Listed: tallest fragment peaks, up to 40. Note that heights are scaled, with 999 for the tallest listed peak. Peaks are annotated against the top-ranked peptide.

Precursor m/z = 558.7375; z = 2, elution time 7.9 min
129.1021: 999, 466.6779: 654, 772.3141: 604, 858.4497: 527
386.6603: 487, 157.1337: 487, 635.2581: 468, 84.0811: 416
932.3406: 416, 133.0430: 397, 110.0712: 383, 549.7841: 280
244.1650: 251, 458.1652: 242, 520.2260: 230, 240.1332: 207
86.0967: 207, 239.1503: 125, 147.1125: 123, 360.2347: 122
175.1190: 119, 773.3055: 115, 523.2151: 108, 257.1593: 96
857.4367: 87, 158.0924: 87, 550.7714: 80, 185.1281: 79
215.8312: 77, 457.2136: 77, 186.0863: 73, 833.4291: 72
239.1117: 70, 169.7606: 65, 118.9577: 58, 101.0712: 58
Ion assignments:
175.1190,y1 +R
520.2260,y4 +C[Carbamidomethyl]NA
635.2581,y5 +D
772.3141,y6 +H
386.6603,y6^2+
932.3406,y7 +C[Carbamidomethyl]
466.6779,y7^2+
523.2151,y8^2+ +L
185.1281,b2 +AL
158.0924,y1-17
458.1652,y7-17^2+
157.1337,a2
186.0863,int NA
86.0967,imm L/I
110.0712,imm H
133.0430,imm C(cam)
Best match: ALC[Carbamidomethyl]HDC[Carbamidomethyl]NAR, probability 0.99
Modifications: carbamidomethylation on C3 and carbamidomethylation on C6; Theoretical neutral mass: 1115.4600 Da; Explained intensity: 56%; Protein: LIM zinc-binding domain-containing protein (100123629, A0A7M7H230); Location: 215-223; Observed mass: 1115.460 Da

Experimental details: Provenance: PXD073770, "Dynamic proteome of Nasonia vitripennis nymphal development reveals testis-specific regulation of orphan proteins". Species sampled: Nasonia vitripennis. Digest: trypsin. MS used: Q Exactive HF.